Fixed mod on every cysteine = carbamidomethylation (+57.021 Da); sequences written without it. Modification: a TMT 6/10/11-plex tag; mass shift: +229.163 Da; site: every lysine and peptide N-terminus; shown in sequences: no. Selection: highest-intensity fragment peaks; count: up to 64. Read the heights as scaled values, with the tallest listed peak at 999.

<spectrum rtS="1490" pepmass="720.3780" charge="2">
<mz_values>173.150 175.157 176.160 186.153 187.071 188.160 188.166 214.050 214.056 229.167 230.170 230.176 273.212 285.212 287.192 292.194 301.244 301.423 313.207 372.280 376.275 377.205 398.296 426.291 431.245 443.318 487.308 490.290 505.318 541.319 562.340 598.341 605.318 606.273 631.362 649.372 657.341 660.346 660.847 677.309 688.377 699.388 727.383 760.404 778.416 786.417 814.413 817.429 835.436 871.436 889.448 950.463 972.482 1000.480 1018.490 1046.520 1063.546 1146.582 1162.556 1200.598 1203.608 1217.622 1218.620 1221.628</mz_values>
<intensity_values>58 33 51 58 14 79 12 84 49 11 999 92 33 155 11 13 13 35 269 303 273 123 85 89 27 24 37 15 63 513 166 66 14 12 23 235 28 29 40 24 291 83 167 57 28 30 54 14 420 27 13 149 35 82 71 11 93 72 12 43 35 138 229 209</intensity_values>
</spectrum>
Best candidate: M(ox)IDGESGEK
Conf.: 99%
Calculated mass: 1438.7379 Da | Share of listed intensity explained: 61% | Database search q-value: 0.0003 | Precursor neutral mass: 1438.741 Da
Peak labels: 230.17 [cleaved tag] | 541.32 [b3-CH4SO] | 835.44 [y6] | 688.38 [precursor-CH4SO^2+] | 376.28 [y1] | 649.37 [y4] | 727.38 [b5-CH4SO] | 562.34 [y3] | 950.46 [y7] | 377.21 [b1] | 1063.55 [y8] | 426.29 [b2-CH4SO] | 1000.48 [b8-CH4SO] | 598.34 [b4-CH4SO] | 505.32 [y2] | 760.40 [y5-H2O] | 814.41 [b6-CH4SO] | 487.31 [y2-H2O] | 778.42 [y5] | 871.44 [b7-CH4SO] | 631.36 [y4-H2O] | 490.29 [b2] | 817.43 [y6-H2O] | 605.32 [b3] | 1046.52 [y8-NH3]

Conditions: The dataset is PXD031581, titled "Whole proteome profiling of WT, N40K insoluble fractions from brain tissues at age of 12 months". The specimen is from Mus musculus. Sample conditions: run type: fraction series; material: hippocampus; time: 12 months of age; extract: RIPA-insoluble fraction (8 M urea, 2% SDS); tmt mix: wild type and N40K transgenic; fraction: 32. Protein digestion was performed with trypsin. For these measurements the instrument was Q Exactive HF and fragmentation was done by HCD.